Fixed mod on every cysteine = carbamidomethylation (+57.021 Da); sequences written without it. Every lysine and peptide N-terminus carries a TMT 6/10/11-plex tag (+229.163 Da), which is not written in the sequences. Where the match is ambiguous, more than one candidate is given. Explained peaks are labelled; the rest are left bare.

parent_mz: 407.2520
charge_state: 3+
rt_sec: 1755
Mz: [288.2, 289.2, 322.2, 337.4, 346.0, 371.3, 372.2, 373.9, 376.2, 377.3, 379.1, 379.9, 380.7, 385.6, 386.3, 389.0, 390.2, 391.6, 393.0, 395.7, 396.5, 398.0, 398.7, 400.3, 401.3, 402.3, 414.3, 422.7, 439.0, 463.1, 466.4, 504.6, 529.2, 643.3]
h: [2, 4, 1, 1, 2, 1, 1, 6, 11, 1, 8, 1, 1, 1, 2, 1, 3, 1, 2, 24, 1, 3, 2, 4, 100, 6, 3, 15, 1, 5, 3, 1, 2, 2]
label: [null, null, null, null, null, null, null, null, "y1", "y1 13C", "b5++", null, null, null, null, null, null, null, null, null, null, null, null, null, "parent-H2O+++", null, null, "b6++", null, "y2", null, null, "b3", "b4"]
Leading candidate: SVLNNSK - confident, 99%
Modifications: only the fixed ones
Molecular formula: C47[13C]8H96N12[15N]2O16
Mass error: +0.3 ppm
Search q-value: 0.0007
Neutral mass: 1218.734 Da
Order not shown by the fragments: S1-L3

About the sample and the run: The material is from Mus musculus. The proteins were cleaved with trypsin. The method of fragmentation was CID. Low-resolution MS/MS; allow 0.5 m/z on fragment masses.